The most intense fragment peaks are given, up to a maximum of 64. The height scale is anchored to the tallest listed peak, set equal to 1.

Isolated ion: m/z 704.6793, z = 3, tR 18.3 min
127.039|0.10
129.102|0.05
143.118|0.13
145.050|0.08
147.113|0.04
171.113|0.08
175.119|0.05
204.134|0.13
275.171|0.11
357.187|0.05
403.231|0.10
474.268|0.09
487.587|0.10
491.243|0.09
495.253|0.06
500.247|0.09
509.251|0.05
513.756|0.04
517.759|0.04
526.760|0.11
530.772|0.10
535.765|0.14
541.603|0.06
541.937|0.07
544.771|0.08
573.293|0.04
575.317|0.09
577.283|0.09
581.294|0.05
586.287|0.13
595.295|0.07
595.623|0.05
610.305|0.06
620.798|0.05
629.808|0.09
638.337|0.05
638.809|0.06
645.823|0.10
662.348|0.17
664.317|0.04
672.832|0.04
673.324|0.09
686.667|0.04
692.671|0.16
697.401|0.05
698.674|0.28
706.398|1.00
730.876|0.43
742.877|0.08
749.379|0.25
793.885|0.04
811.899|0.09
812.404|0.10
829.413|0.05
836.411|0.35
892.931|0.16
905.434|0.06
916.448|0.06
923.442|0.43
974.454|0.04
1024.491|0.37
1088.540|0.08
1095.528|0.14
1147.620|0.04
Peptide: (+42.01)-ASRKEGTGSTATSSSSTAGAAGK
Assignment confidence: 99%
Formula: C82H142N28O37
Theoretical neutral mass: 2111.0091 Da
Error: +3.3 ppm
Explained intensity: 49%
Bond coverage: 15 of 22
Protein match: Eukaryotic translation initiation factor 3 subunit H (EIF3H, O15372)
Position in protein: 2-24
Organism: Homo sapiens
Precursor neutral mass: 2111.016 Da
Residues whose order the peaks leave open: A1-R3, K4-G8, G19-A20
Fragment annotation: 147.113 y1 +K, 204.134 y2 +G, 275.171 y3 +A, 403.231 y5 +GA, 474.268 y6 +A, 575.317 y7 +T, 662.348 y8 +S, 749.379 y9 +S, 836.411 y10 +S, 923.442 y11 +S, 1024.491 y12 +T, 1095.528 y13 +A, 357.187 b3 +(+42.01)-ASR, 829.413 b8, 916.448 b9 +S, 509.251 b10^2 +T, 1088.540 b11 +A, 544.771 b11^2, 595.295 b12^2 +T, 638.809 b13^2 +S, 129.102 y1-H2O, 905.434 y11-H2O, 500.247 b10-H2O^2, 535.765 b11-H2O^2, 586.287 b12-H2O^2, 629.808 b13-H2O^2, 673.324 b14-H2O^2, 974.454 b22-H2O^2, 698.674 parent-H2O^3

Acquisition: The specimen is from Homo sapiens. Experimental condition: material: prostate tissue, FFPE radical prostatectomy; extract: whole cell protein extract, FASP digest; method: super-SILAC spike-in, SAX fractionation, Q Exactive. The proteins were cleaved with trypsin. Peptide fragmentation: HCD.